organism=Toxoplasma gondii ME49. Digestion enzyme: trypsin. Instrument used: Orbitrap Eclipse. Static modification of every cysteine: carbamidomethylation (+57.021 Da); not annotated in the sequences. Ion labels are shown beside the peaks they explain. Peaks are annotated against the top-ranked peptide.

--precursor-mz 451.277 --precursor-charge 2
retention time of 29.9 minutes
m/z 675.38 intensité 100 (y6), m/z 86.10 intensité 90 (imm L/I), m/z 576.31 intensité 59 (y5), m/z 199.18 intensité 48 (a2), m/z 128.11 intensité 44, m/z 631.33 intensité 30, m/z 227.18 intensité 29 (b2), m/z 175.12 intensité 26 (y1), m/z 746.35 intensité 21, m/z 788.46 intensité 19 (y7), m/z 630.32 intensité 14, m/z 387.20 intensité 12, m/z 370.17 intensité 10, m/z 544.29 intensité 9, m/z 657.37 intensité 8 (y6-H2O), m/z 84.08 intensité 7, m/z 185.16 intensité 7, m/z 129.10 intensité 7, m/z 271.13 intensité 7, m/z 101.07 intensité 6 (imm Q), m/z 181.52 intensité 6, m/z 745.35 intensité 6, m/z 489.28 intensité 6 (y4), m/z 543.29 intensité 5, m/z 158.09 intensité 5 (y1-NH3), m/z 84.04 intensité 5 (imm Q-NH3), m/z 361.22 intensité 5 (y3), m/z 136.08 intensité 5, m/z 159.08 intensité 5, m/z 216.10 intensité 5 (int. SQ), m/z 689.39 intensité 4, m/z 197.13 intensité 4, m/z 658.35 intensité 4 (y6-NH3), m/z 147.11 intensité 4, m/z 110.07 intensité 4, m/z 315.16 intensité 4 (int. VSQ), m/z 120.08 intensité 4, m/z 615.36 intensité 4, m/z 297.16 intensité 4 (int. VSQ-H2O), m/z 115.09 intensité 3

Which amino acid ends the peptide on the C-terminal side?
Arginine, R.

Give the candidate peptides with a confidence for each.
LLVSQVSR
Estimated probability: 0.99

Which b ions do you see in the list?
b2.